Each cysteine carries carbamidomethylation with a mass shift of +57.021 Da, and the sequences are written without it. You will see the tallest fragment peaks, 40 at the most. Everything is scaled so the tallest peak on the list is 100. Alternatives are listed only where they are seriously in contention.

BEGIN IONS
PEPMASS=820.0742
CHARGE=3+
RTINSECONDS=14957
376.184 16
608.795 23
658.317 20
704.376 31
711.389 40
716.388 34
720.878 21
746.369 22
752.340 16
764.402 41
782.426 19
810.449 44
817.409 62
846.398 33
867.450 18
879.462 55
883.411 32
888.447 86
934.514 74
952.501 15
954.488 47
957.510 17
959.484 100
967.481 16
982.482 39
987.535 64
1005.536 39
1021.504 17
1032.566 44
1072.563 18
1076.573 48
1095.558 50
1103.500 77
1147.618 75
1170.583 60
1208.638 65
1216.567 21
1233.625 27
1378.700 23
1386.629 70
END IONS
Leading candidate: FHLALEVGSMDDALAAAQEINDK (prob. 90%)
Modified residues: none
Calculated mass: 2457.1846 Da
Precursor mass error: +6.6 ppm
Intensity explained: 28%
Cleavages seen: 8 of 22
Protein: Coatomer alpha subunit, putative (BN1205_090650, B9QK32)
Position in protein: 705-727
Taxon: Toxoplasma gondii
Neutral mass: 2457.201 Da
Order not shown by the fragments: F1-E6, G8-A13, Q18-I20, N21-K23
Peak assignments: 376.184 y3, 711.389 b6, 746.369 y6, 810.449 b7, 817.409 y7, 888.447 y8, 959.484 y9, 1072.563 y10, 1386.629 b13

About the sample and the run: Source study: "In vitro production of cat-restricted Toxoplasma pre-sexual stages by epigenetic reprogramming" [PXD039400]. The study's record names Homo sapiens and Toxoplasma gondii RH. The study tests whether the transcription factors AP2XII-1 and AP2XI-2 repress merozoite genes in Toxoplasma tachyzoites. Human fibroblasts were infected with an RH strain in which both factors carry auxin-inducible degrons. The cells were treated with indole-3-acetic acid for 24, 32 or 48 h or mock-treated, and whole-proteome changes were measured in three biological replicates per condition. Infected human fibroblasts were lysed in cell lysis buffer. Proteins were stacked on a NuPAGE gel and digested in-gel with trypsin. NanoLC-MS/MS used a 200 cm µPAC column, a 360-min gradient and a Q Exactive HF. The sample: strain: RH AP2XII-1 mAID / AP2XI-2 mAID; material: infected human foreskin fibroblast cells; genotype: AP2XII-1 and AP2XI-2 conditional double knockdown (auxin-inducible degron); treatment: indole-3-acetic acid (AP2 depletion); time: 48 h; medium: DMEM with 10% fetal bovine serum. The enzyme used for digestion was trypsin. These spectra were measured on Q Exactive HF.